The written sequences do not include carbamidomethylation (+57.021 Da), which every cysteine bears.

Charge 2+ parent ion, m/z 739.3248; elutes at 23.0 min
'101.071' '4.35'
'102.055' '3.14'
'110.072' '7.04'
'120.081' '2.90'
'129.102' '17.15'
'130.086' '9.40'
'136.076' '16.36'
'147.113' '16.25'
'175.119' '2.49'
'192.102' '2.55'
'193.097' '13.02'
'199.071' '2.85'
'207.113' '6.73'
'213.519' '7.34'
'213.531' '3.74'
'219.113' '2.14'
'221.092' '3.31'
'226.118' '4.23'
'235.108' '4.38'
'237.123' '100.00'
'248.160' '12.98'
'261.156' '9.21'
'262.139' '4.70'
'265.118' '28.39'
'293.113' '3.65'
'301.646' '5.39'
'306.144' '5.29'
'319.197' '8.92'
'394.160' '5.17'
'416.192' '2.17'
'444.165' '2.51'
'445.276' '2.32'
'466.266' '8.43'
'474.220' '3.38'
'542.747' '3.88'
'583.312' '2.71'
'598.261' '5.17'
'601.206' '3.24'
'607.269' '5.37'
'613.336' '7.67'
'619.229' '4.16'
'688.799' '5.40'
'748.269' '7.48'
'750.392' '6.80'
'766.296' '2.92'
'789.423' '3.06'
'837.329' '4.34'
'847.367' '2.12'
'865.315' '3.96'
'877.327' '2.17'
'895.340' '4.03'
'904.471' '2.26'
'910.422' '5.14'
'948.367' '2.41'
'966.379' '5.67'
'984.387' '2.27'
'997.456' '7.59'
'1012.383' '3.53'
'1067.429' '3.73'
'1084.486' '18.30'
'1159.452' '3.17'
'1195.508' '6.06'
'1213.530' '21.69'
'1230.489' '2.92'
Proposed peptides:
1. TYESSCHFFATK | near certain, 99%
Modified residues: only the fixed ones
Elemental formula: C66H92N16O21S
Calculated mass: 1476.6344 Da
Intensity explained: 71%
Bond coverage: 11 of 11
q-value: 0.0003
Organism: Xenopus laevis
Measured neutral mass: 1476.635 Da
Fragment assignments:
'101.071' '4.35' n/a
'102.055' '3.14' imm E
'110.072' '7.04' imm H
'120.081' '2.90' imm F
'129.102' '17.15' y1-H2O
'130.086' '9.40' y1-NH3
'136.076' '16.36' imm Y
'147.113' '16.25' y1
'175.119' '2.49' n/a
'192.102' '2.55' n/a
'193.097' '13.02' n/a
'199.071' '2.85' n/a
'207.113' '6.73' n/a
'213.519' '7.34' n/a
'213.531' '3.74' n/a
'219.113' '2.14' FA internal
'221.092' '3.31' n/a
'226.118' '4.23' n/a
'235.108' '4.38' n/a
'237.123' '100.00' a2
'248.160' '12.98' y2
'261.156' '9.21' n/a
'262.139' '4.70' n/a
'265.118' '28.39' b2
'293.113' '3.65' YE internal
'301.646' '5.39' n/a
'306.144' '5.29' n/a
'319.197' '8.92' y3
'394.160' '5.17' b3
'416.192' '2.17' n/a
'444.165' '2.51' n/a
'445.276' '2.32' n/a
'466.266' '8.43' y4
'474.220' '3.38' n/a
'542.747' '3.88' y9 2+
'583.312' '2.71' n/a
'598.261' '5.17' y10-H2O 2+
'601.206' '3.24' n/a
'607.269' '5.37' y10 2+
'613.336' '7.67' y5
'619.229' '4.16' n/a
'688.799' '5.40' y11 2+
'748.269' '7.48' n/a
'750.392' '6.80' y6
'766.296' '2.92' n/a
'789.423' '3.06' n/a
'837.329' '4.34' n/a
'847.367' '2.12' n/a
'865.315' '3.96' b7
'877.327' '2.17' n/a
'895.340' '4.03' n/a
'904.471' '2.26' n/a
'910.422' '5.14' y7
'948.367' '2.41' n/a
'966.379' '5.67' n/a
'984.387' '2.27' a8
'997.456' '7.59' y8
'1012.383' '3.53' b8
'1067.429' '3.73' n/a
'1084.486' '18.30' y9
'1159.452' '3.17' b9
'1195.508' '6.06' y10-H2O
'1213.530' '21.69' y10
'1230.489' '2.92' b10

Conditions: Derived from Xenopus laevis. Stage NF60 calvaria cleaned with collagenase/trypsin and dried, chondroitinase-treated, then extracted sequentially with 4 M guanidine (E1) and 0.5 M EDTA (E2). SP3 cleanup and trypsin digestion, reversed-phase nanoLC on UltiMate 3000 with Q Exactive HF-X, HCD. Conditions of this sample: material: calvaria bone (frontoparietal); time: stage NF60 (metamorphic tadpole). The proteins were cleaved with trypsin. The instrument was Q Exactive HF-X, and the fragmentation method was HCD.